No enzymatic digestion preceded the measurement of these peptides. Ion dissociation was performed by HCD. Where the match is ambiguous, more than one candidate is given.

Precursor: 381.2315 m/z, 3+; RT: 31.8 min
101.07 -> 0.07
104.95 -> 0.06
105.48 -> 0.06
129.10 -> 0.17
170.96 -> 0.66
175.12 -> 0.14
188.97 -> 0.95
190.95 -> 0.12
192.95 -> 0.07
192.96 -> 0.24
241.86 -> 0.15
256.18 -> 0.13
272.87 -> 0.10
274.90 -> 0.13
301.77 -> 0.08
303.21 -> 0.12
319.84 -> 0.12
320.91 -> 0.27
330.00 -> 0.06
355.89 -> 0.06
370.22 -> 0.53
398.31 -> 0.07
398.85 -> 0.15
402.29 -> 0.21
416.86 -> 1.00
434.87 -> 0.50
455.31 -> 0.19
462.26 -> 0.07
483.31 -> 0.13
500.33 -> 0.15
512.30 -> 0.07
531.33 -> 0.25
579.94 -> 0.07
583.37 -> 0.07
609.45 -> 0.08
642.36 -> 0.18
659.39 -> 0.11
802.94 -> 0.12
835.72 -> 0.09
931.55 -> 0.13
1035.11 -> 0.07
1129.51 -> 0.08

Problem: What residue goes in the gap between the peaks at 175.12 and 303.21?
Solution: The distance between the peaks is 128.09, which fits the residue mass of lysine (K), 128.09.

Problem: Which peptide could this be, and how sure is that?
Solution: RVNLQEVKR
Conf.: near certain

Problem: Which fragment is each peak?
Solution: 101.07 [immonium Q], 175.12 [y1], 256.18 [b2], 303.21 [y2], 370.22 [b3], 402.29 [y3], 455.31 [a4], 483.31 [b4], 531.33 [y4], 642.36 [y5-NH3], 659.39 [y5]